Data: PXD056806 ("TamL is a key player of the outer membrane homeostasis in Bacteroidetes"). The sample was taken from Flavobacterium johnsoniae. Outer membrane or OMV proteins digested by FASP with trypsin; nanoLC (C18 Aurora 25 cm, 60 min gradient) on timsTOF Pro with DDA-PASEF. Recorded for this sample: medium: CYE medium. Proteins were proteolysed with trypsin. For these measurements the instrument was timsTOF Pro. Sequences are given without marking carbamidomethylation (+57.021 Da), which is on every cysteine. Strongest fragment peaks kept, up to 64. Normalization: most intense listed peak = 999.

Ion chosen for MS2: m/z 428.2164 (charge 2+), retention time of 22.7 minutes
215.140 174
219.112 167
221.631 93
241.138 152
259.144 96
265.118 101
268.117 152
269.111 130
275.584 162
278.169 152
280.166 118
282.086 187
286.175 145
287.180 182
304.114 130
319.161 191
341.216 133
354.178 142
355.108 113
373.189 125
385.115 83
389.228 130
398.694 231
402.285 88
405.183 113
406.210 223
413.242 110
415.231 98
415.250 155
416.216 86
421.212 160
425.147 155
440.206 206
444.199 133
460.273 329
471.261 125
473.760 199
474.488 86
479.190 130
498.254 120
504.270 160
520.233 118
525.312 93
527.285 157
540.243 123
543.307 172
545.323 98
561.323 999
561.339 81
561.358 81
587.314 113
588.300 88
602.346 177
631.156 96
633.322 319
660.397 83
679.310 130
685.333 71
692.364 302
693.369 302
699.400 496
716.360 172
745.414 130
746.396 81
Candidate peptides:
* YMTALEK (confidence 0.95)
Modified residues: none
Elemental formula: C38H62N8O12S
Monoisotopic mass: 854.4208 Da
Mass error: -3.0 ppm
Intensity explained: 17%
Neutral mass: 854.418 Da
Fragment annotation: 561.323 (y5+) | 460.273 (y4+) | 692.364 (y6+) | 543.307 (y5-H2O+)